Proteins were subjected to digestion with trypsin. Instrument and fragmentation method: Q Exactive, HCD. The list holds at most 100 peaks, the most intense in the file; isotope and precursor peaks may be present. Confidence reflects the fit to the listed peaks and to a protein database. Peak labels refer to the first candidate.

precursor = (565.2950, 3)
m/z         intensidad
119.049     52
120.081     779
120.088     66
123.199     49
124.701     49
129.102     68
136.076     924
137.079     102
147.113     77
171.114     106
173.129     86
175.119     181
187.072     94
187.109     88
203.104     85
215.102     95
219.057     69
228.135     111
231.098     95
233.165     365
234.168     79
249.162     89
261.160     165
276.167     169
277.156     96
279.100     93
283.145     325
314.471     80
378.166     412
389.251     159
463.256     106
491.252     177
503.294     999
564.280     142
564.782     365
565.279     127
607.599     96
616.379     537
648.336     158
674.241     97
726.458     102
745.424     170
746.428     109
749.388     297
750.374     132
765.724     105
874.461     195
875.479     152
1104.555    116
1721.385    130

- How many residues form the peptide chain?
  The peptide has 14 residues.

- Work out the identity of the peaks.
  - 175.12: y1 +R
- 276.17: y2 +T
- 389.25: y3 +L
- 503.29: y4 +N
- 616.38: y5 +I
- 745.42: y6 +E
- 874.46: y7 +E
- 1104.56: y9 +TE
- 215.10: b2 +VD
- 378.17: b3 +Y
- 491.25: b4 +L
- 187.11: a2
- 463.26: a4
- 203.10: internal-TE-CO
- 228.14: internal-IN
- 231.10: internal-TE
- 249.16: internal-YL-CO
- 277.16: internal-YL
- 279.10: internal-DY
- 136.08: Imm-Y
- 137.08: Imm-Y M+1
- 746.43: y6 M+1

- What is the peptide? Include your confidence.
  VDYLVTEEEINLTR [0.99]